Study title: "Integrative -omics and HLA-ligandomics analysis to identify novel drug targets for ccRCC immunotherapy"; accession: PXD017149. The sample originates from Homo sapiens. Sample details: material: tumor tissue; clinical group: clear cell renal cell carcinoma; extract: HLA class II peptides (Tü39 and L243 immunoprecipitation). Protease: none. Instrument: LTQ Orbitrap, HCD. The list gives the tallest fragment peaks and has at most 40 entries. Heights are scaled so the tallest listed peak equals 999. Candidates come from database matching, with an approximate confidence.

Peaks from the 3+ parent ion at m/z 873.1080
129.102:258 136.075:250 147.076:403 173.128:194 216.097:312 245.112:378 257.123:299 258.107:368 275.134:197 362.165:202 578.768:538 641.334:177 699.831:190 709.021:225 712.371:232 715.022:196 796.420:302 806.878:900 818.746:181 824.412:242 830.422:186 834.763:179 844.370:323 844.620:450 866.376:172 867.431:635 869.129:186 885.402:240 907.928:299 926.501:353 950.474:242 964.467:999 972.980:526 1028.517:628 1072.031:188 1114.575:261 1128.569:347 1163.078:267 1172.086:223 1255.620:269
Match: DDANVVRDRDLEVDTTLKSLSQQ, probability 99%
Elemental formula: C107H181N33O43
Matched intensity: 57%
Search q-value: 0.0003
Protein match: Collagen alpha-1(I) chain (COL1A1, P02452)
Protein positions: 1219-1241
Annotation:
147.08 → y1
257.12 → y2-H2O
258.11 → y2-NH3
275.13 → y2
362.17 → y3
578.77 → b10^2
699.83 → b12^2
796.42 → y21^3
806.88 → b14^2
834.76 → y22^3
867.43 → p-NH3^3
885.40 → b8
907.93 → b16^2
964.47 → b17^2
1028.52 → b18^2
1072.03 → b19^2
1128.57 → b20^2
1163.08 → b21-H2O^2
1172.09 → b21^2
Probable co-eluting peptide: SAGYLDDVTLASARPGPG, charge 2, m/z 873.94; its peaks: b3 216.10, y7 641.33, y8 712.37, y10 926.50, y13 1255.62